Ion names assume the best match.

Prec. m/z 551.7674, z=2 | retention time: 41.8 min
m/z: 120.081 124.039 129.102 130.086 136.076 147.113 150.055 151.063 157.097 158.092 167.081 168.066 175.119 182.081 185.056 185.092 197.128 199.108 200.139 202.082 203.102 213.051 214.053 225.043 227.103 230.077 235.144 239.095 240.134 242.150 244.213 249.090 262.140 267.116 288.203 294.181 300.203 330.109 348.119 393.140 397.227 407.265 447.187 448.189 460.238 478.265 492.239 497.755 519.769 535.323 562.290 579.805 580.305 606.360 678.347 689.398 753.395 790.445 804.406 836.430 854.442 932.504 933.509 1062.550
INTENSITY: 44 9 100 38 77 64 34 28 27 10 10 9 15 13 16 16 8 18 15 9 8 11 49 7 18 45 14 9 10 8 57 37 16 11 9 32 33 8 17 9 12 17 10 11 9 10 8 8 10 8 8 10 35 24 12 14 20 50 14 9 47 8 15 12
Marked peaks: 147.11 (y1 +K), 294.18 (y2 +F), 407.27 (y3 +L), 535.32 (y4 +Q), 606.36 (y5 +A), 753.40 (y6 +M[+15.9949]), 854.44 (y7 +T), 249.09 (b2 +TM[+15.9949]), 129.10 (y1-H2O), 130.09 (y1-NH3), 689.40 (y6-CH4SO), 790.45 (y7-CH4SO), 836.43 (y7-H2O), 492.24 (y8-H2O^2), 185.09 (b2-CH4SO), 519.77 (precursor-CH4SO^2), 448.19 (internal-TM[+15.9949]AQ), 120.08 (F immonium)
Rank 1: TM[+15.9949]TM[+15.9949]AQLFK [99%]
PTMs: oxidation on M2 and oxidation on M4
Formula: C47H79N11O15S2
Order not shown by the fragments: T1-M2

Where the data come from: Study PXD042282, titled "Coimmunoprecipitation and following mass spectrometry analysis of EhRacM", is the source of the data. Sample origin: Entamoeba histolytica HM-1:IMSS. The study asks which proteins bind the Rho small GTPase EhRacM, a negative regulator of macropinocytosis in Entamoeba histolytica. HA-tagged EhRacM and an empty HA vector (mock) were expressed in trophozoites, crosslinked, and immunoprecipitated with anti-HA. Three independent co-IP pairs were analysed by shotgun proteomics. The sample: strain: HM-1:IMSS; material: trophozoites; genotype: empty vector (pEhEx-HA mock); treatment: DSP crosslinking; medium: BIS medium; extract: anti-HA co-immunoprecipitation eluate. Cleavage enzyme: trypsin. Spectrometer: Orbitrap Fusion Lumos.